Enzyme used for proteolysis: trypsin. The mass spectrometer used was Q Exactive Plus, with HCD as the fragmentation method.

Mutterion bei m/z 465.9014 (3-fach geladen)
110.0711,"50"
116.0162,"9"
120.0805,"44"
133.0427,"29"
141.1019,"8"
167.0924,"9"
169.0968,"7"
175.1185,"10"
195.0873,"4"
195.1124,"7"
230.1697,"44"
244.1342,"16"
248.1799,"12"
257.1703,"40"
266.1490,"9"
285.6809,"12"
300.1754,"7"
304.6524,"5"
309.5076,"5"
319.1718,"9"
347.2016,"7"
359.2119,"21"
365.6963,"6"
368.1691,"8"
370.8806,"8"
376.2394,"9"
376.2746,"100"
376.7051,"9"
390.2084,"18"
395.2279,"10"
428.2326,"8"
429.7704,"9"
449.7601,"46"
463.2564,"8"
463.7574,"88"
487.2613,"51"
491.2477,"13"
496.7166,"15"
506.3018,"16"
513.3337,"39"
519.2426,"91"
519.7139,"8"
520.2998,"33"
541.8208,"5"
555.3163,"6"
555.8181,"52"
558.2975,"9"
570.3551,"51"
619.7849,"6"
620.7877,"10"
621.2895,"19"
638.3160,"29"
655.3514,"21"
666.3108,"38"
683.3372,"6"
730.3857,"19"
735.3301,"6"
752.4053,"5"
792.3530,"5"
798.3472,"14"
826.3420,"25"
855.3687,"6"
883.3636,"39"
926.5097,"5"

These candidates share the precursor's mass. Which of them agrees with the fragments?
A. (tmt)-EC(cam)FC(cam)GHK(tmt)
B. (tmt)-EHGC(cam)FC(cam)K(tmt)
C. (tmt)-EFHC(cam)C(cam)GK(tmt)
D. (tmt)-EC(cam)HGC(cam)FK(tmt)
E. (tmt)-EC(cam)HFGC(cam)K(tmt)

Option A.

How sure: 99%
Peak identities: 376.27: y1 +K(tmt), 513.33: y2 +H, 257.17: y2^2, 570.36: y3 +G, 285.68: y3^2, 730.39: y4 +C(cam), 365.70: y4^2, 244.13: y4^3, 359.21: b1 +(tmt)-E, 519.24: b2 +C(cam), 666.31: b3 +F, 826.34: b4 +C(cam), 883.36: b5 +G, 491.25: a2, 638.32: a3, 798.35: a4, 855.37: a5, 167.09: int. GH-CO, 195.09: int. GH, 110.07: imm. H, 120.08: imm. F, 133.04: imm. C(cam), 230.17: intact tag